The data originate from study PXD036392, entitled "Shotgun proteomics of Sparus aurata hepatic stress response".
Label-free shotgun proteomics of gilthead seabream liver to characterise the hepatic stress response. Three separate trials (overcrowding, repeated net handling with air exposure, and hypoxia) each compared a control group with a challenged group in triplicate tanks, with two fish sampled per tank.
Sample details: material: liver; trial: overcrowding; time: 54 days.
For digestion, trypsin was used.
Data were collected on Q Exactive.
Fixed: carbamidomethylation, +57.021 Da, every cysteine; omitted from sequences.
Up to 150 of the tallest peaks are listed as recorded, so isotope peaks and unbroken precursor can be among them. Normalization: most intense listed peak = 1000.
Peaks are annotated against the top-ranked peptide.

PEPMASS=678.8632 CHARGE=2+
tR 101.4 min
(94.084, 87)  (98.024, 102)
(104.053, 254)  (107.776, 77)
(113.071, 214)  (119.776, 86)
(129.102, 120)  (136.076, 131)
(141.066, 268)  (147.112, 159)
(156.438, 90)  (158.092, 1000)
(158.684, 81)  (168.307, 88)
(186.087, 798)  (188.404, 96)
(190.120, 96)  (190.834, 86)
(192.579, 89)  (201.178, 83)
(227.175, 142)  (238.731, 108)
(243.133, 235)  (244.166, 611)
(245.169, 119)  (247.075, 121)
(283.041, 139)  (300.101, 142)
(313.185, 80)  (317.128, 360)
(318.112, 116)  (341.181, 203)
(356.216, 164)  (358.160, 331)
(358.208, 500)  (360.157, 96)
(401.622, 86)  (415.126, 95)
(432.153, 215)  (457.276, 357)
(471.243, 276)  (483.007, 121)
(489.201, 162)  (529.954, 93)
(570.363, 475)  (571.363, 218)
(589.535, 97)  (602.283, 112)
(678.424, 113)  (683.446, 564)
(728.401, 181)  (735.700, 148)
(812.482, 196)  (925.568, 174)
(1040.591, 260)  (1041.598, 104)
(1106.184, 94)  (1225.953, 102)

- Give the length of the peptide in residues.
  Residues: 12.

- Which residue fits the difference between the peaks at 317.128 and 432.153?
  That is a gap of 115.025, so it matches aspartate (D) (residue mass 115.027).

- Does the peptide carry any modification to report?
  The answer is no.

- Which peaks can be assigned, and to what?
  104.053 (imm M), 129.102 (y1-H2O), 147.112 (y1), 158.092 (a2), 186.087 (b2), 227.175 (internal-II), 243.133 (internal-LE), 244.166 (y2), 245.169 (y2 isotope), 247.075 (internal-MD), 300.101 (b3-NH3), 317.128 (b3), 318.112 (internal-AMD), 341.181 (y3-NH3), 356.216 (internal-LEI), 358.160 (internal-DLE), 358.208 (y3), 360.157 (internal-MDL), 415.126 (b4-NH3), 432.153 (b4), 457.276 (y4), 471.243 (internal-DLEI), 489.201 (internal-MDLE), 570.363 (y5), 571.363 (y5 isotope), 683.446 (y6), 812.482 (y7), 925.568 (y8), 1040.591 (y9), 1041.598 (y9 isotope)

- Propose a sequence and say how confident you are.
  NAMDLEIIVNPK [almost certain, 99%]

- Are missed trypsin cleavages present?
  None present.